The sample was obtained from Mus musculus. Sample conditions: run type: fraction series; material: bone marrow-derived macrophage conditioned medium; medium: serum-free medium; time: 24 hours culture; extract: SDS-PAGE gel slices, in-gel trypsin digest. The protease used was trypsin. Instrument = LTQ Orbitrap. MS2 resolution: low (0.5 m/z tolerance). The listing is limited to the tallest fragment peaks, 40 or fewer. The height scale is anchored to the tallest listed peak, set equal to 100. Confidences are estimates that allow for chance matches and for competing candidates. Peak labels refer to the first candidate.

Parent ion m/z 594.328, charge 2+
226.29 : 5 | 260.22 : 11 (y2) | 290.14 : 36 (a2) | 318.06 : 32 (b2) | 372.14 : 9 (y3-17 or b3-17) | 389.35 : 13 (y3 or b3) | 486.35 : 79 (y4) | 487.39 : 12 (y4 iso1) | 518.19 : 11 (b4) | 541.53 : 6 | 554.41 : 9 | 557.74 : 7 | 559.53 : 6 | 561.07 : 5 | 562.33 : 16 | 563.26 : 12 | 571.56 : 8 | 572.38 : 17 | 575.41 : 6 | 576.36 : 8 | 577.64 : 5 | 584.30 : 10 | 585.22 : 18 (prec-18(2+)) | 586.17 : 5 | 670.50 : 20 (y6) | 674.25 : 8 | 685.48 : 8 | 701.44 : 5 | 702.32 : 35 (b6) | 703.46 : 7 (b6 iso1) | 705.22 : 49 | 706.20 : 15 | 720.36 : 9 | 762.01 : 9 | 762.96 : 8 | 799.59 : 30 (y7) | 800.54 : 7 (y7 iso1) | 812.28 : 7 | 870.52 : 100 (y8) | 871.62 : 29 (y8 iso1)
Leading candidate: (cam)-M(ox)IAEAIPELK (about even, 60%)
Measured neutral mass: 1186.641 Da